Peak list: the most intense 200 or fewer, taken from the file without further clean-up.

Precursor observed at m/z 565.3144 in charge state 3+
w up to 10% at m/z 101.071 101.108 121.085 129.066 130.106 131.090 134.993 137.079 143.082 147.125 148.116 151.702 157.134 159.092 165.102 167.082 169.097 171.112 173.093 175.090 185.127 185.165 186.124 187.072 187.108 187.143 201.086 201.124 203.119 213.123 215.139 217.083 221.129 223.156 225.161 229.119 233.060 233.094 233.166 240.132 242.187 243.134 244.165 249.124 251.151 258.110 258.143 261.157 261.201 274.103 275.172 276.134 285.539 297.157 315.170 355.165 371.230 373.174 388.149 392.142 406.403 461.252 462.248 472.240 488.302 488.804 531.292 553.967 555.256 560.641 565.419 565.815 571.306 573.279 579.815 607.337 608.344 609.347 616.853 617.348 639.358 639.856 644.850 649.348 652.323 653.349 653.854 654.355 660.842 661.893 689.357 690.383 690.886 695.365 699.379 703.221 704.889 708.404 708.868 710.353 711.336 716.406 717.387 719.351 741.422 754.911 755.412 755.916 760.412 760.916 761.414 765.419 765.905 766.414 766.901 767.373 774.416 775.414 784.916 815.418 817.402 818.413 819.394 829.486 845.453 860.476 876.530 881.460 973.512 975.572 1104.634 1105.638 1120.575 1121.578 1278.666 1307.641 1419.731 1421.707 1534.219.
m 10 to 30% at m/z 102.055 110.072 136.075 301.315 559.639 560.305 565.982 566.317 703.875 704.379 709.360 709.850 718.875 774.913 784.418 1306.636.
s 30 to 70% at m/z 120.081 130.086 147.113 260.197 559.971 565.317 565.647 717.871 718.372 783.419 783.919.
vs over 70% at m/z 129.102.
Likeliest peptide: KGEFQEVLRAFELK (0.99)
Chemical formula: C78H124N20O22
Monoisotopic mass: 1692.9199 Da
Mass error: +0.9 ppm
Observed mass: 1692.921 Da
Order not shown by the fragments: L8-R9
Assignments:
| m/z | ion |
|---|---|
| 101.071 | imm Q |
| 101.108 | a1+ |
| 102.055 | imm E |
| 120.081 | imm F |
| 121.085 | imm F M+1 |
| 129.102 | y1-H2O+ |
| 130.086 | y1-NH3+ |
| 130.106 | y1-H2O+ M+1 |
| 131.090 | y1-NH3+ M+1 |
| 147.113 | y1+ |
| 148.116 | y1+ M+1 |
| 169.097 | b2-NH3+ |
| 186.124 | b2+ |
| 187.072 | internal GE |
| 201.124 | internal EV-CO |
| 215.139 | internal EL-CO |
| 229.119 | internal EV |
| 242.187 | y2-H2O+ |
| 243.134 | internal EL |
| 258.110 | internal QE |
| 260.197 | y2+ |
| 261.201 | y2+ M+1 |
| 276.134 | internal FQ |
| 297.157 | b3-H2O+ |
| 315.170 | b3+ |
| 371.230 | y3-H2O+ |
| 488.302 | y8++ |
| 488.804 | y8++ M+1 |
| 559.639 | precursor-NH3+++ |
| 559.971 | precursor-NH3+++ M+1 |
| 560.305 | precursor-NH3+++ M+2 |
| 560.641 | precursor-NH3+++ M+3 |
| 565.317 | precursor+++ |
| 565.647 | precursor+++ M+1 |
| 565.982 | precursor+++ M+2 |
| 566.317 | precursor+++ M+3 |
| 571.306 | b10-NH3++ |
| 579.815 | b10++ |
| 607.337 | y5+ |
| 608.344 | y10-NH3++ |
| 616.853 | y10++ |
| 653.349 | b11++ |
| 653.854 | b11++ M+1 |
| 654.355 | b11++ M+2 |
| 690.383 | y11++ |
| 690.886 | y11++ M+1 |
| 708.868 | b12-H2O++ |
| 709.360 | b12-NH3++ |
| 717.871 | b12++ |
| 718.372 | b12++ M+1 |
| 718.875 | b12++ M+2 |
| 754.911 | y12++ |
| 755.412 | y12++ M+1 |
| 755.916 | y12++ M+2 |
| 765.905 | b13-NH3++ |
| 766.414 | b13-NH3++ M+1 |
| 774.416 | b13++ |
| 774.913 | y13-NH3++ |
| 775.414 | y13-NH3++ M+1 |
| 783.419 | y13++ |
| 783.919 | y13++ M+1 |
| 784.418 | y13++ M+2 |
| 784.916 | y13++ M+3 |
| 876.530 | y7+ |
| 1104.634 | y9+ |
| 1105.638 | y9+ M+1 |

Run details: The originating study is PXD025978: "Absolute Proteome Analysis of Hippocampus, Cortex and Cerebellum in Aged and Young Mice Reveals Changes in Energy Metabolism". This sample is of Mus musculus origin. Protease: trypsin. Spectra from Q Exactive HF, fragmentation method HCD.